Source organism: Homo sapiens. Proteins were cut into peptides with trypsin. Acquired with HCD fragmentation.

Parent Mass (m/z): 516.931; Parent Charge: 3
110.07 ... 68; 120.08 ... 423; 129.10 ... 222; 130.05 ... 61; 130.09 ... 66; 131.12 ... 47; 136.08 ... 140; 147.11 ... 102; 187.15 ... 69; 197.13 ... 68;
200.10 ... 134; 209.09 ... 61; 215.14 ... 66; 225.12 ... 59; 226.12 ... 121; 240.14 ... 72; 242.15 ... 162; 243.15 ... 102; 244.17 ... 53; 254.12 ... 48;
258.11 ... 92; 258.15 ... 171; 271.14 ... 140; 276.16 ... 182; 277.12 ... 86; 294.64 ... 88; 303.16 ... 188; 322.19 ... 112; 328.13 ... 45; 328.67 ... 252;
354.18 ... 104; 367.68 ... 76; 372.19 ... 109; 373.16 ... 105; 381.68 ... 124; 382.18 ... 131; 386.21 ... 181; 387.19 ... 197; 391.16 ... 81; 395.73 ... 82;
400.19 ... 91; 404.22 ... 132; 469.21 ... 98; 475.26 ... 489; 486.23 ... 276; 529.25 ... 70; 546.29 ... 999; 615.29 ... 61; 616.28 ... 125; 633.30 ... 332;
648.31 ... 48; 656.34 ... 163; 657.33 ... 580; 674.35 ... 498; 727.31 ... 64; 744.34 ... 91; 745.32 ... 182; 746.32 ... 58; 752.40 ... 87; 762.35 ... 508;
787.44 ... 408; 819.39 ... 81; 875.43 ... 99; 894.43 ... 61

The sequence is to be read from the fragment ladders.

The neutral mass is 1547.771 Da for the 3+ precursor at m/z 516.931.

From the C-terminus, the y series, with water plus one proton (19.018) as its origin:
y1 147.11: +128.09 = K
y2 276.16: +129.05 = E
y3 404.22: +128.06 = Q
y4 475.26: +71.04 = A
y5 546.29: +71.03 = A
y6 674.35: +128.06 = Q
y7 787.44: +113.09 = L/I
From the final y ion to the whole peptide (MH+): 761.34 = an unresolved gap

For the b series, read from the N-terminus and start from a proton (1.007):
b2 243.15: +242.14 = maybe E + L/I, or K + N; order not shown
b3 372.19: +129.04 = E
b4 486.23: +114.04 = N
b5 633.30: +147.07 = F
b6 762.35: +129.05 = E
b7 875.43: +113.08 = L/I

Result: <gap 242.14>ENFELQAAQEK, incomplete where a mass is shown. I and L are not distinguished.

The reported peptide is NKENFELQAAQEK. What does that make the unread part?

242.14 Da is NK, whose residues add up to 242.138.
Calculated mass 1547.758 Da; observed 1547.771 Da.

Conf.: 99%
Assigned peaks:
* 120.08 = imm(F)
* 129.10 = y1-H2O+
* 130.09 = y1-NH3+
* 147.11 = y1+
* 200.10 = internal-QA
* 226.12 = b2-NH3+
* 242.15 = internal-LQ
* 243.15 = b2+
* 258.11 = internal-QE
* 258.15 = y2-H2O+
* 271.14 = internal-QAA
* 276.16 = y2+
* 277.12 = internal-FE
* 328.67 = y6-H2O++
* 354.18 = b3-H2O+
* 372.19 = b3+
* 381.68 = b6++
* 386.21 = y3-H2O+
* 387.19 = y3-NH3+
* 391.16 = internal-ENF
* 400.19 = internal-AAQE
* 404.22 = y3+
* 469.21 = b4-NH3+
* 475.26 = y4+
* 486.23 = b4+
* 546.29 = y5+
* 615.29 = b5-H2O+
* 616.28 = b5-NH3+
* 633.30 = b5+
* 656.34 = y6-H2O+
* 657.33 = y6-NH3+
* 674.35 = y6+
* 744.34 = b6-H2O+
* 745.32 = b6-NH3+
* 762.35 = b6+
* 787.44 = y7+
* 875.43 = b7+